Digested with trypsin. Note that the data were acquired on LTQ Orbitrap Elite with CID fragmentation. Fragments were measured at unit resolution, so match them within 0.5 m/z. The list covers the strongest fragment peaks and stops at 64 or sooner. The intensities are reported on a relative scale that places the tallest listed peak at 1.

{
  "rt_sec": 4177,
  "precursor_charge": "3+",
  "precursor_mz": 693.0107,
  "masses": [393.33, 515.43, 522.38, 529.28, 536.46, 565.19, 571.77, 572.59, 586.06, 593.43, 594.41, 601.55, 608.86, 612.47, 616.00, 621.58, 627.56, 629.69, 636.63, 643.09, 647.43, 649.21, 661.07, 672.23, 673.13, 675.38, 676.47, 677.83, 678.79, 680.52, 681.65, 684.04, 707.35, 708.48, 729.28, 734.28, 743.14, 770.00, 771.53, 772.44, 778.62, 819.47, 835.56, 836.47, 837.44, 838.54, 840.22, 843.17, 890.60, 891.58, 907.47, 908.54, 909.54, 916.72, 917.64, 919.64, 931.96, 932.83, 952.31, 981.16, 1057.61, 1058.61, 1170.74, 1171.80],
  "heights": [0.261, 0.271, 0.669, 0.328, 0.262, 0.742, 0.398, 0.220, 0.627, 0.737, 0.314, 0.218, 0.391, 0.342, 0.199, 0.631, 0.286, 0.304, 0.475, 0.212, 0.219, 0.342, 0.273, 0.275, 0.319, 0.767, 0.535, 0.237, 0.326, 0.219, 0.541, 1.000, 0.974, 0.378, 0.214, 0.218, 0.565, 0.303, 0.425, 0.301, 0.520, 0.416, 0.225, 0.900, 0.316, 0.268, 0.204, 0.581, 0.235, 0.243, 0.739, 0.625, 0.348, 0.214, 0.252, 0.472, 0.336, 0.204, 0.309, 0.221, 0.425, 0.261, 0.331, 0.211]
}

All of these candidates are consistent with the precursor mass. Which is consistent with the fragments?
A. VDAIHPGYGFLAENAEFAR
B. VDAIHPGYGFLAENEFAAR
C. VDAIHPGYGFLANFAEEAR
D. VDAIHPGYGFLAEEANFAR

It is A, VDAIHPGYGFLAENAEFAR.

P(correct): 99%
Marked peaks:
y3	393.33
y4	522.38
b10^2+	529.28
b5	536.46
b11^2+	586.06
y5	593.43
y5 M+1	594.41
b12^2+	621.58
y6	707.35
y6 M+1	708.48
b14^2+	743.14
y14^2+	771.53
b15^2+	778.62
b8-18	835.56
y7	836.47
y7 M+1	837.44
y15^2+	840.22
b16^2+	843.17
y8	907.47
b17^2+	916.72
y17^2+	931.96
b18^2+	952.31
b10	1057.61
b10 M+1	1058.61
b11	1170.74
b11 M+1	1171.80